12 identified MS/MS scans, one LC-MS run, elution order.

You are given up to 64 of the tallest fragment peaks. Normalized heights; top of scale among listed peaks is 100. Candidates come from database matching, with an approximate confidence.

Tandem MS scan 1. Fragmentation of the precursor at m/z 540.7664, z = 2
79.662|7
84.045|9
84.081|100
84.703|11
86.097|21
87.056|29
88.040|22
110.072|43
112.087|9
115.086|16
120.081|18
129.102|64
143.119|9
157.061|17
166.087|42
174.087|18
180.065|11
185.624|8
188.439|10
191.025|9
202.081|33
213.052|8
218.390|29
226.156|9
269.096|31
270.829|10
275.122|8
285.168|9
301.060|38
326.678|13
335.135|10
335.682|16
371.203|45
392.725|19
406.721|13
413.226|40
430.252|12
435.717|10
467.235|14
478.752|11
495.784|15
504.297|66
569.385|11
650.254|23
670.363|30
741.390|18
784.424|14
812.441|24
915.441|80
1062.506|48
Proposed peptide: RQQKEAACF
Estimated confidence: very strong
Bond coverage: 6 of 8
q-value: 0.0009
Peaks accounted for:
* 84.045 = imm(E-H2O)
* 84.081 = imm(K-NH3)
* 112.087 = imm(R-NH3)
* 120.081 = imm(F)
* 166.087 = y1
* 269.096 = y2
* 285.168 = b2
* 326.678 = b5-H2O++
* 335.682 = b5++
* 371.203 = b6++
* 406.721 = b7++
* 413.226 = b3
* 670.363 = b5
* 741.390 = b6
* 812.441 = b7
* 915.441 = b8

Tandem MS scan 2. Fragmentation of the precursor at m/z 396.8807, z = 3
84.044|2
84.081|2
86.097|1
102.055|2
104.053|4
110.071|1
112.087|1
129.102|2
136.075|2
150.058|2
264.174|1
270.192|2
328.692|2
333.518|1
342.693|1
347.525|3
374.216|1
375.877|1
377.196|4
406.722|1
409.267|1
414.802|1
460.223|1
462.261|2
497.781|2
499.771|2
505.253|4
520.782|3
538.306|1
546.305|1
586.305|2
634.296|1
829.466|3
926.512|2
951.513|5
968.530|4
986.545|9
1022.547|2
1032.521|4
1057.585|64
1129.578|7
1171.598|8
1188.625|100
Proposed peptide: RIREEQRAM
Estimated confidence: strong
Bond coverage: 7 of 8
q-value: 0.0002
Peaks accounted for:
* 84.044 = imm(E-H2O)
* 86.097 = imm(L/I)
* 102.055 = imm(E)
* 104.053 = imm(M)
* 112.087 = imm(R-NH3)
* 150.058 = y1
* 270.192 = b2
* 342.693 = b5++
* 377.196 = y3
* 406.722 = b6++
* 409.267 = b3-NH3
* 460.223 = y7++
* 505.253 = y4
* 538.306 = b4-NH3
* 634.296 = y5
* 951.513 = b7-NH3
* 968.530 = b7
* 1022.547 = b8-NH3
* 1032.521 = y8
* 1188.625 = precursor

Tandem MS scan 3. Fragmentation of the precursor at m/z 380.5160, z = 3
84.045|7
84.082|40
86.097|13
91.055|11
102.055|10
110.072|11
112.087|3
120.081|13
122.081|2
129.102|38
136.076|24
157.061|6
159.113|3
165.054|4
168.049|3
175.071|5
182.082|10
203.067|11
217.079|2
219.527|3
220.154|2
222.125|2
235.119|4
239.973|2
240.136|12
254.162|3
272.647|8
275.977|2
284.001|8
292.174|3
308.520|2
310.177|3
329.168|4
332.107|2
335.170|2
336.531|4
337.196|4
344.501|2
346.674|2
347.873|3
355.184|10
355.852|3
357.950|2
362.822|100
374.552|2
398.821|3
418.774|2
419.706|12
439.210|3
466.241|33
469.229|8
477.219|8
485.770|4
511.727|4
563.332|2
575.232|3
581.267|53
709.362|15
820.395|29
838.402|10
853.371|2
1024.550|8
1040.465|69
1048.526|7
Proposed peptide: VSDEKDARGY
Estimated confidence: very strong
Bond coverage: 7 of 9
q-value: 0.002
Peaks accounted for:
* 84.045 = imm(E-H2O)
* 84.082 = imm(K-NH3)
* 102.055 = imm(E)
* 112.087 = imm(R-NH3)
* 136.076 = imm(Y)
* 159.113 = a2
* 175.071 = internal SD-CO
* 182.082 = y1
* 203.067 = internal SD
* 332.107 = internal SDE
* 346.674 = y6-NH3++
* 355.184 = y6++
* 419.706 = y7++
* 466.241 = y4
* 477.219 = y8++
* 511.727 = y9-H2O++
* 581.267 = y5
* 709.362 = y6
* 820.395 = y7-H2O
* 838.402 = y7
* 1040.465 = y9

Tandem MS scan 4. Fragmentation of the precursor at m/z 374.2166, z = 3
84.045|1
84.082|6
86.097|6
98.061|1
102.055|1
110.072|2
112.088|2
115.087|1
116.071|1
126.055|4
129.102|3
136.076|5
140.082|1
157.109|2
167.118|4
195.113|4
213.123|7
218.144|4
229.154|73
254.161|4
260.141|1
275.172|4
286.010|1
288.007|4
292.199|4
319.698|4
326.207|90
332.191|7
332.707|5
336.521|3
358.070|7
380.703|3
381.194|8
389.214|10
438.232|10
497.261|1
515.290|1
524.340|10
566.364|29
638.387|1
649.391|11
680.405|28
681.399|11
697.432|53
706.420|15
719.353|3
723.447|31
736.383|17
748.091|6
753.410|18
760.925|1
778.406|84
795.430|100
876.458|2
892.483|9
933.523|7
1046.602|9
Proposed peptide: RPRRNDPPL
Estimated confidence: very strong
Bond coverage: 5 of 8
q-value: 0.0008
Peaks accounted for:
* 86.097 = imm(L/I)
* 112.088 = imm(R-NH3)
* 167.118 = internal PP-CO
* 195.113 = internal PP
* 229.154 = y2
* 254.161 = b2
* 275.172 = b4-NH3++
* 326.207 = y3
* 332.191 = b5-NH3++
* 389.214 = b6-H2O++
* 438.232 = b7-NH3++
* 566.364 = b4
* 680.405 = b5
* 736.383 = internal PRRNDP
* 778.406 = b6-NH3
* 795.430 = b6
* 892.483 = b7

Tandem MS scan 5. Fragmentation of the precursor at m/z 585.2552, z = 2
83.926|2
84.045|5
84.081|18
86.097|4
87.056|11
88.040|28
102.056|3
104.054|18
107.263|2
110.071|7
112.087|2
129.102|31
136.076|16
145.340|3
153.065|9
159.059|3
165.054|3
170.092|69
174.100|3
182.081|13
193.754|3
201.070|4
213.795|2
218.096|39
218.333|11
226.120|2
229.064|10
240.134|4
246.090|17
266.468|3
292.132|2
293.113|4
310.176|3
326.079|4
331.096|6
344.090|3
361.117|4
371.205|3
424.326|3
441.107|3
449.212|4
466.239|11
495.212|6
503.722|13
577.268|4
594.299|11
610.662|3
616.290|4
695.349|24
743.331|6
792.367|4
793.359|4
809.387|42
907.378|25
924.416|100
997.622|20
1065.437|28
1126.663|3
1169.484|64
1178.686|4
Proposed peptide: NMDNTQRQY
Estimated confidence: very strong
Bond coverage: 6 of 8
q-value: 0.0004
Peaks accounted for:
* 84.045 = imm(Q-NH3)
* 87.056 = a1
* 88.040 = imm(D)
* 104.054 = imm(M)
* 112.087 = imm(R-NH3)
* 136.076 = imm(Y)
* 182.081 = y1
* 218.096 = a2
* 229.064 = b2-NH3
* 246.090 = b2
* 292.132 = y2-H2O
* 293.113 = y2-NH3
* 344.090 = b3-NH3
* 361.117 = b3
* 449.212 = y3-NH3
* 466.239 = y3
* 577.268 = y4-NH3
* 594.299 = y4
* 695.349 = y5
* 792.367 = y6-NH3
* 809.387 = y6
* 924.416 = y7

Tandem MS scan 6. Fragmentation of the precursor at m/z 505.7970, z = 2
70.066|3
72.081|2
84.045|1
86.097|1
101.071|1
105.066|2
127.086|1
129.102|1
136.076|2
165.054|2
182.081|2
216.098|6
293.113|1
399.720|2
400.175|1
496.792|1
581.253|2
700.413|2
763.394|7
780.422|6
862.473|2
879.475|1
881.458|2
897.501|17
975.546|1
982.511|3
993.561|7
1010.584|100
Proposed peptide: GPRNAQRVL
Estimated confidence: strong
Bond coverage: 3 of 8
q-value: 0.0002
Peaks accounted for:
* 70.066 = imm(P)
* 72.081 = imm(V)
* 84.045 = imm(Q-NH3)
* 86.097 = imm(L/I)
* 101.071 = imm(Q)
* 127.086 = a2
* 496.792 = precursor-H2O++
* 700.413 = y6
* 763.394 = b7-NH3
* 780.422 = b7
* 862.473 = b8-NH3
* 879.475 = b8
* 1010.584 = precursor

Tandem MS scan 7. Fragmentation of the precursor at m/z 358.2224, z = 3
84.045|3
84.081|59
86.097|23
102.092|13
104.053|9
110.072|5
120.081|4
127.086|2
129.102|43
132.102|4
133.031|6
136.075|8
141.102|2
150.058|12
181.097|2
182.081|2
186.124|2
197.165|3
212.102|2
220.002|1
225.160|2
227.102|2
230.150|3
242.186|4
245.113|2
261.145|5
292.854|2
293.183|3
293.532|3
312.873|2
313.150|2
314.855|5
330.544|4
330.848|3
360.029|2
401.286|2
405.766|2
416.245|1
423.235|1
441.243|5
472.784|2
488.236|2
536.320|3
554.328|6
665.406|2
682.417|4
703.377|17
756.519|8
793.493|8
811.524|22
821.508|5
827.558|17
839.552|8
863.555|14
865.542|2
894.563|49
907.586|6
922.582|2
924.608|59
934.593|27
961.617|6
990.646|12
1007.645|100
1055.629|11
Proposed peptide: KLKPNTKIM
Estimated confidence: strong
Bond coverage: 6 of 8
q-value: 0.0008
Peaks accounted for:
* 84.081 = imm(K-NH3)
* 86.097 = imm(L/I)
* 104.053 = imm(M)
* 150.058 = y1
* 225.160 = b2-NH3
* 242.186 = b2
* 405.766 = b7++
* 416.245 = y7++
* 472.784 = y8++
* 665.406 = b6-NH3
* 682.417 = b6
* 703.377 = y6
* 793.493 = b7-NH3

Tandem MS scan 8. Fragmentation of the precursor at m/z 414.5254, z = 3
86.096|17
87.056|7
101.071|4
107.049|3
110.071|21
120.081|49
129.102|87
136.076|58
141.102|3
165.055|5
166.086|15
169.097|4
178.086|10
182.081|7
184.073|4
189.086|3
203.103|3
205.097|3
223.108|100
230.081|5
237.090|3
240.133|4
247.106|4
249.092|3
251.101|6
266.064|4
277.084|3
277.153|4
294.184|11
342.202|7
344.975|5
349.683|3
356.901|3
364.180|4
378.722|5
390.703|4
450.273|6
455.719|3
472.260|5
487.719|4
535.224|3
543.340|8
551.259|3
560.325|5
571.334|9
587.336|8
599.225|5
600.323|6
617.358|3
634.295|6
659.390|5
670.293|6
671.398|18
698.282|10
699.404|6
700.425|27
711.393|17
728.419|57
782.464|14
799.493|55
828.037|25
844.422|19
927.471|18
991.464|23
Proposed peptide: SYM[Oxidation]EQHGVKF
Estimated confidence: very strong
Bond coverage: 6 of 9
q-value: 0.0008
Peaks accounted for:
* 101.071 = imm(Q)
* 110.071 = imm(H)
* 120.081 = imm(F)
* 136.076 = imm(Y)
* 166.086 = y1
* 223.108 = a2
* 251.101 = b2
* 277.153 = y2-NH3
* 294.184 = y2
* 349.683 = y6-NH3++
* 450.273 = y4
* 487.719 = y8-NH3++
* 587.336 = y5
* 844.422 = y7
* 927.471 = y8-CH4SO
* 991.464 = y8

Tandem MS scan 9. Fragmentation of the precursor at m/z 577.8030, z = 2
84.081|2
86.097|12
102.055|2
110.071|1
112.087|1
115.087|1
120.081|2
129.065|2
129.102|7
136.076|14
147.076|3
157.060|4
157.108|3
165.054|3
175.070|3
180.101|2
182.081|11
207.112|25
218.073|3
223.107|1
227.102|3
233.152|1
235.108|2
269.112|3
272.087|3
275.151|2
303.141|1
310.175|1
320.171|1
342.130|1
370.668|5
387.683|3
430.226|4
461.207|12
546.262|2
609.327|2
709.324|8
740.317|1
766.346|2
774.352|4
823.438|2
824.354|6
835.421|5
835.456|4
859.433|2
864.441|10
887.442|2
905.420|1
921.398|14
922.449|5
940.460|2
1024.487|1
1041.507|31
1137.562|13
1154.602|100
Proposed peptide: RYPEGYRTL
Estimated confidence: strong
Bond coverage: 4 of 8
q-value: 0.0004
Peaks accounted for:
* 86.097 = imm(L/I)
* 102.055 = imm(E)
* 112.087 = imm(R-NH3)
* 136.076 = imm(Y)
* 233.152 = y2
* 303.141 = b2-NH3
* 320.171 = b2
* 546.262 = b4
* 609.327 = y5
* 766.346 = b6
* 835.421 = y7
* 905.420 = b7-NH3
* 922.449 = b7

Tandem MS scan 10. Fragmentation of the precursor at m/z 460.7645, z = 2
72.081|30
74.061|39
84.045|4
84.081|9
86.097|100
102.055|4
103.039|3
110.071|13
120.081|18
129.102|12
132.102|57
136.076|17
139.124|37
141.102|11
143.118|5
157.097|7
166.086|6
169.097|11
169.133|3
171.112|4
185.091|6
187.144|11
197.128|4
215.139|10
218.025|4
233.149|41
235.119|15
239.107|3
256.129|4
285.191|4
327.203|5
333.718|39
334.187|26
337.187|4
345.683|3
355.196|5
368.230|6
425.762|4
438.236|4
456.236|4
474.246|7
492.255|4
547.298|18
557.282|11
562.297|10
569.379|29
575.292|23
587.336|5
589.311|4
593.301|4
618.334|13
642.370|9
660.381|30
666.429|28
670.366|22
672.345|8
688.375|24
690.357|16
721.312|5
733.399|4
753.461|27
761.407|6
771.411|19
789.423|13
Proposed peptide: VPHPGSITI
Estimated confidence: very strong
Bond coverage: 5 of 8
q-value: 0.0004
Peaks accounted for:
* 72.081 = imm(V)
* 74.061 = imm(T)
* 86.097 = imm(L/I)
* 110.071 = imm(H)
* 132.102 = y1
* 169.133 = a2
* 197.128 = b2
* 215.139 = y2-H2O
* 233.149 = y2
* 235.119 = internal PH
* 334.187 = b3
* 355.196 = internal PGSI
* 547.298 = a6
* 557.282 = b6-H2O
* 575.292 = b6
* 587.336 = y6
* 589.311 = internal PHPGSI
* 660.381 = a7
* 670.366 = b7-H2O
* 688.375 = b7
* 771.411 = b8-H2O
* 789.423 = b8
Likely also present: APSPPLRAL [z=2] - b2 169.097, b3 256.129, y5 569.379, y6 666.429, y7 753.461

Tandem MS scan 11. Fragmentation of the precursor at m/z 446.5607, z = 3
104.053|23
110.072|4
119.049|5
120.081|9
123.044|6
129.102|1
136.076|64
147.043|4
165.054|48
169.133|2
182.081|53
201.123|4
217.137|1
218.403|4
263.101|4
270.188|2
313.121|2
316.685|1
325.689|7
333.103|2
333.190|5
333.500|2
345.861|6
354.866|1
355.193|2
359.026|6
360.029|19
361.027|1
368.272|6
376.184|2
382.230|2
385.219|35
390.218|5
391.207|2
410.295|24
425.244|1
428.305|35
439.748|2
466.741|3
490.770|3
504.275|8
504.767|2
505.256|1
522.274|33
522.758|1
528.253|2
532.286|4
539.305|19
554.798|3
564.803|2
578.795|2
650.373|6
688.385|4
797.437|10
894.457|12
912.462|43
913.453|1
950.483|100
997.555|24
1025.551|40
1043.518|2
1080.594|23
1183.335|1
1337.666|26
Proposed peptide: RLDHKFDLMY
Estimated confidence: very strong
Bond coverage: 8 of 9
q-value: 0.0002
Peaks accounted for:
* 104.053 = imm(M)
* 110.072 = imm(H)
* 120.081 = imm(F)
* 136.076 = imm(Y)
* 182.081 = y1
* 263.101 = internal FD
* 270.188 = b2
* 313.121 = y2
* 316.685 = b5-H2O++
* 325.689 = b5++
* 376.184 = internal FDL
* 385.219 = b3
* 390.218 = b6-H2O++
* 504.275 = b4-H2O
* 504.767 = b8-NH3++
* 505.256 = b4-NH3
* 522.274 = b4
* 528.253 = internal DHKF
* 578.795 = b9++
* 650.373 = b5
* 797.437 = b6
* 894.457 = b7-H2O
* 912.462 = b7
* 997.555 = a8
* 1025.551 = b8
* 1337.666 = precursor

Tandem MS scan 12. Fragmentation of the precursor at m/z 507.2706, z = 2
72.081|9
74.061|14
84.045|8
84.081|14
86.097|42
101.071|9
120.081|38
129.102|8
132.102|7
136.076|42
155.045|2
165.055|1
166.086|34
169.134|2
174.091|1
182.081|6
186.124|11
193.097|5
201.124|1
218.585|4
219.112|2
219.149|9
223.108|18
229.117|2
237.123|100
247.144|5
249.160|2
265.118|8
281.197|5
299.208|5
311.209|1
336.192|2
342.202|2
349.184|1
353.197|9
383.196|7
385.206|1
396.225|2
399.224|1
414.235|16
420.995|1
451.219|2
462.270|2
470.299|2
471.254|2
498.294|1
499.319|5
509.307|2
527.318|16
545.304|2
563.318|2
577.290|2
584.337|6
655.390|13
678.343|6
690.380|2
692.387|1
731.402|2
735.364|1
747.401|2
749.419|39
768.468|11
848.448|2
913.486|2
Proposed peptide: TYGKIDLGF
Estimated confidence: very strong
Bond coverage: 6 of 8
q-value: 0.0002
Peaks accounted for:
* 74.061 = a1
* 84.081 = imm(K-NH3)
* 86.097 = imm(L/I)
* 120.081 = imm(F)
* 136.076 = imm(Y)
* 166.086 = y1
* 186.124 = internal GK
* 201.124 = internal ID-CO
* 223.108 = y2
* 229.117 = internal ID
* 237.123 = a2
* 265.118 = b2
* 299.208 = internal GKI
* 336.192 = y3
* 342.202 = internal IDL
* 349.184 = internal YGK
* 399.224 = internal IDLG
* 414.235 = internal GKID
* 451.219 = y4
* 462.270 = internal YGKI
* 470.299 = internal KIDL
* 545.304 = b5-H2O
* 563.318 = b5
* 678.343 = b6
* 692.387 = y6
* 731.402 = y7-H2O
* 749.419 = y7
* 848.448 = b8

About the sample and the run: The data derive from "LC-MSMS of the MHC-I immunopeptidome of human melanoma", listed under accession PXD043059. Organism: Homo sapiens. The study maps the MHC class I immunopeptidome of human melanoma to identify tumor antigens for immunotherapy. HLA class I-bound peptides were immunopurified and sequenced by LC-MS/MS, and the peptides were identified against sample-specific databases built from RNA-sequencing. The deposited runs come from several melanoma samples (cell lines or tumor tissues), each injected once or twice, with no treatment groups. Conditions of this sample: extract: MHC class I immunoprecipitated peptides. Data were acquired on peptides that had not been treated with a protease. These spectra were measured on orbitrap.